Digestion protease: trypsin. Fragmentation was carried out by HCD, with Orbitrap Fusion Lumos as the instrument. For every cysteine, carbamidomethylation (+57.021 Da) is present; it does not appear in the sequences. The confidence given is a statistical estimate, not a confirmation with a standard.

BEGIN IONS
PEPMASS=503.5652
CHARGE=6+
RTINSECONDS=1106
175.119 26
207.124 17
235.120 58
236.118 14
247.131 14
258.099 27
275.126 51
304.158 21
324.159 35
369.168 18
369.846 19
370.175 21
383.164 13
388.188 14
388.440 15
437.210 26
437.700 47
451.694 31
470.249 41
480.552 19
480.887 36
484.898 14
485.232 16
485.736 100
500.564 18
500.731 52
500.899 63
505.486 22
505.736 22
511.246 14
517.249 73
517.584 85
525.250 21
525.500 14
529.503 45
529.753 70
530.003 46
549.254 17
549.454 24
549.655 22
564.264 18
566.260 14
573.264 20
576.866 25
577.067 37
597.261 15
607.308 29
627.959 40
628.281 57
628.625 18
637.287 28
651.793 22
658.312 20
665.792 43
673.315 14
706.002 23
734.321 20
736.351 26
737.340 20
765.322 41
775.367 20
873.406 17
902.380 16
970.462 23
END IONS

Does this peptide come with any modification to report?
Nope.

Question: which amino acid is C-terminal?
R, that is, arginine.

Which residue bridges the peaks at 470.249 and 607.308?
The spacing of 137.059 matches histidine (H), whose residue mass is 137.059.

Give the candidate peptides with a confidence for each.
HHSHEHHPHGHHPHAHHPHEHGTHR (0.99)

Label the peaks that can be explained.
485.736 (y8++); 517.584 (y13+++ isotope); 517.249 (y13+++); 500.899 (p-NH3^6 isotope); 235.120 (int. HP); 500.731 (p-NH3^6); 275.126 (b2); 665.792 (b11++); 470.249 (y4); 765.322 (b6); 324.159 (y8+++); 451.694 (b7++); 607.308 (y5); 637.287 (b16+++); 736.351 (y6); 437.210 (y7++); 175.119 (y1); 970.462 (y8); 304.158 (y5++); 734.321 (b12++); 658.312 (y11++); 775.367 (y13++); 369.846 (y9+++); 500.564 (p-H2O^6); 873.406 (y7); 207.124 (int. HP-CO); 902.380 (b7); 485.232 (y12+++ isotope); 597.261 (b10++); 484.898 (y12+++); 673.315 (y17+++); 566.260 (int. PHGHH); 247.131 (a2); 383.164 (b6++)

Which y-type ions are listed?
y1, y4, y5, y6, y7, y8, y9, y11, y12, y13 and y17.

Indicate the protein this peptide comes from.
Histidine-rich glycoprotein (HRG, F6ZZL9), residues 354 to 378 (shared; other genes: 1).